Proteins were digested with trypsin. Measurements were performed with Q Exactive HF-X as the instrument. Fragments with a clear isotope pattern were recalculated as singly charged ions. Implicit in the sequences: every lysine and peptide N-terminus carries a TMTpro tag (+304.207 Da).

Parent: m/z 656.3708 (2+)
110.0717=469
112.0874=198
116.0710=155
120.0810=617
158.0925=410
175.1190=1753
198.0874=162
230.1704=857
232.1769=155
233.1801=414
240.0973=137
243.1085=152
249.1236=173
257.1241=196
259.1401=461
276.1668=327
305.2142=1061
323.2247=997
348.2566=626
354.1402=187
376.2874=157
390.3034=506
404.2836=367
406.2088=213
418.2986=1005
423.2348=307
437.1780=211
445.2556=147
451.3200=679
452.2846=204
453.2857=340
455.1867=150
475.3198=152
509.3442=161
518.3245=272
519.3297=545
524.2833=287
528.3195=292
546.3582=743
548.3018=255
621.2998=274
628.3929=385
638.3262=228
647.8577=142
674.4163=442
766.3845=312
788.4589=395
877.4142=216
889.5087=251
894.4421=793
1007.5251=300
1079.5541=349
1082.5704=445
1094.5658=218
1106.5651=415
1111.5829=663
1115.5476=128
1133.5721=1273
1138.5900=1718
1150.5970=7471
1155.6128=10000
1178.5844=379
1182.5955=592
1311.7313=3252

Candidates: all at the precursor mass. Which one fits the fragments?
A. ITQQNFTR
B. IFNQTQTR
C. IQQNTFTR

C
In terms of matched b and y ions, the counts are 6 for A, 4 for B and 12 for C.

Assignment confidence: confident, 99%
Peak assignments: 175.1190 y(1), 276.1668 y(2), 423.2348 y(3), 524.2833 y(4), 638.3262 y(5), 766.3845 y(6), 894.4421 y(7), 418.2986 b(1), 546.3582 b(2), 674.4163 b(3), 788.4589 b(4), 889.5087 b(5), 158.0925 y(1)-NH3, 259.1401 y(2)-NH3, 406.2088 y(3)-NH3, 621.2998 y(5)-NH3, 877.4142 y(7)-NH3, 390.3034 a(1), 647.8577 p-NH3^2, 1311.7313 p, 112.0874 immonium R-NH3, 120.0810 immonium F, 305.2142 cleaved tag